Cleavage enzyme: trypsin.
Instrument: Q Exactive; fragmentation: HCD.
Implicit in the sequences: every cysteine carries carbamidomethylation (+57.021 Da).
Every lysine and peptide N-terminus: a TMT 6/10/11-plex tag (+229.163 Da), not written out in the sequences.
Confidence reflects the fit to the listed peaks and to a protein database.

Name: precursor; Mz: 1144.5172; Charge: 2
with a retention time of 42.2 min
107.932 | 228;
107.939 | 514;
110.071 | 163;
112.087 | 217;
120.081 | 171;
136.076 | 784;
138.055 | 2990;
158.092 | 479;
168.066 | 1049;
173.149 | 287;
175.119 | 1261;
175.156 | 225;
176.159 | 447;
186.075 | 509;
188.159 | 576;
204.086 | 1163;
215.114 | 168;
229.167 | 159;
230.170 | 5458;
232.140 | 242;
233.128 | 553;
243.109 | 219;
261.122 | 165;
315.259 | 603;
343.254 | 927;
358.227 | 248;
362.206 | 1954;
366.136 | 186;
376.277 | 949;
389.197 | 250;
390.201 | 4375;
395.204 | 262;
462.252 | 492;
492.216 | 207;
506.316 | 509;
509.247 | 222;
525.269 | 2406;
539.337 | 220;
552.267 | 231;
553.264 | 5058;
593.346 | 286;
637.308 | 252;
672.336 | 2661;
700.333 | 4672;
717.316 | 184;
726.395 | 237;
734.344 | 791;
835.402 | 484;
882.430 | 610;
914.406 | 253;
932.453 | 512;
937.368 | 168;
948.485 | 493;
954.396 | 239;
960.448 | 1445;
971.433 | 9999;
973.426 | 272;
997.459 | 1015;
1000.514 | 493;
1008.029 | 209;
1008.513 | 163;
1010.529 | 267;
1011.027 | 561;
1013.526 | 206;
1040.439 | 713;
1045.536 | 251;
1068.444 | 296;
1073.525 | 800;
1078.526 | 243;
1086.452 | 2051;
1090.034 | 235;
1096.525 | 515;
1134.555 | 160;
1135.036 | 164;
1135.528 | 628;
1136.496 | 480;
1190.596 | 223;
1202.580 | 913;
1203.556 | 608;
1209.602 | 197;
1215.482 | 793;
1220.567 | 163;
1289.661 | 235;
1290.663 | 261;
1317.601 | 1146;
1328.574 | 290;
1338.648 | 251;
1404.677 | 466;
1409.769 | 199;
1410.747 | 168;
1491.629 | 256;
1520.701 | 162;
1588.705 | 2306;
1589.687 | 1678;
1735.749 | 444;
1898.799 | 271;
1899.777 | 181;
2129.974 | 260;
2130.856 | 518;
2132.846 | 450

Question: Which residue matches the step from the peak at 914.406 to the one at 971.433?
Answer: Gap of 57.027 observed, consistent with residue mass 57.021 for glycine (G).

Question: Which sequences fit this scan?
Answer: CYFPYLEN[Deamidated]GYNQNYGR (confidence 0.99)

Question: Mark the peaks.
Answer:
112.087 imm(R-NH3)
120.081 imm(F)
136.076 imm(Y)
158.092 y(1)-NH3
175.119 y(1)
215.114 y(2)-NH3
230.170 whole tag
232.140 y(2)
233.128 internal PY-CO
243.109 internal NQ
261.122 internal PY
362.206 a(1)
390.201 b(1)
395.204 y(3)
492.216 y(4)-NH3
509.247 y(4)
525.269 a(2)
553.264 b(2)
637.308 y(5)
672.336 a(3)
700.333 b(3)
914.406 y(7)
932.453 a(5)
954.396 y(8)-NH3
960.448 b(5)
971.433 y(8)
1045.536 a(6)
1073.525 b(6)
1086.452 y(9)
1202.580 b(7)
1317.601 b(8)
1328.574 y(11)
1588.705 y(13)
1735.749 y(14)

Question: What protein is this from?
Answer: Complement factor H-related protein 3 (CFHR3, Q02985), residues 87 to 102; number of other genes with the same peptide: 1.

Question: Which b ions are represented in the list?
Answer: b1, b2, b3, b5, b6, b7 and b8.

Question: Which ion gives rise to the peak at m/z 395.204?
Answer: m/z 395.204 represents y(3), namely the last 3 residues (YGR), charge 1+.

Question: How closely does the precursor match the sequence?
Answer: The error is -0.4 ppm relative to the theoretical m/z of 1144.5176.